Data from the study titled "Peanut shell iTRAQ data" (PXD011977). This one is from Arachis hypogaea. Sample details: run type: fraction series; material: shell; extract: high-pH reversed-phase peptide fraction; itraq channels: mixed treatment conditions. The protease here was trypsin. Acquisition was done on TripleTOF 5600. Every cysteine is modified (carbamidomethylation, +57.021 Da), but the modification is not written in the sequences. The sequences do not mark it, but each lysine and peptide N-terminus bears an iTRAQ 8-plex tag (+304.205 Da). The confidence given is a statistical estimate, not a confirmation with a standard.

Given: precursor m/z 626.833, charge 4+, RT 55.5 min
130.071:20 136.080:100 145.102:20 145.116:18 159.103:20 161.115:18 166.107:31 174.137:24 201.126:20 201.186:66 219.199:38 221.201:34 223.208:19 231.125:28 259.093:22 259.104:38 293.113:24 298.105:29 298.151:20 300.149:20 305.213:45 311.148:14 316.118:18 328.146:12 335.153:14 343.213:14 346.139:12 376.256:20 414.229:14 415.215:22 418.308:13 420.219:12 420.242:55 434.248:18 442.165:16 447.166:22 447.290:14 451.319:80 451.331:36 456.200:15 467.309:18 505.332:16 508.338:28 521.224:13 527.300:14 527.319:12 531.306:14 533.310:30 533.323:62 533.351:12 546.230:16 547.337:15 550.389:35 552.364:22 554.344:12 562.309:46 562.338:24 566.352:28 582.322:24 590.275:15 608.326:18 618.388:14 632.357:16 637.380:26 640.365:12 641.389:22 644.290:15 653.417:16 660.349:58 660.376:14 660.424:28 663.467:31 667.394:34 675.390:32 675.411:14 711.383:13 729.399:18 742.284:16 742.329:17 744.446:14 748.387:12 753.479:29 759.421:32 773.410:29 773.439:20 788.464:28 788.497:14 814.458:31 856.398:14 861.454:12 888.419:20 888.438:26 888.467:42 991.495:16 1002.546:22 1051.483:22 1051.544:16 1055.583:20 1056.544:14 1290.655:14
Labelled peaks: intact tag (305.213), b1 (420.242), y1 (451.319), a2 (505.332), y6-H2O^2 (533.310), b2 (533.323), y2 (550.389), y3 (663.467), b4 (759.421), b5 (888.467), b6 (1051.544), b9-H2O (1290.655)
Best hit: DLPEEYLGSLYEQIVK (99%)
Elemental formula: C101[13C]14H182N24[15N]2O35; Theoretical neutral mass: 2503.3671 Da; Share of listed intensity explained: 19%; Bonds covered: 8 of 15; Precursor neutral mass: 2503.303 Da; Residues whose order the peaks leave open: P3-E4, L7-Q13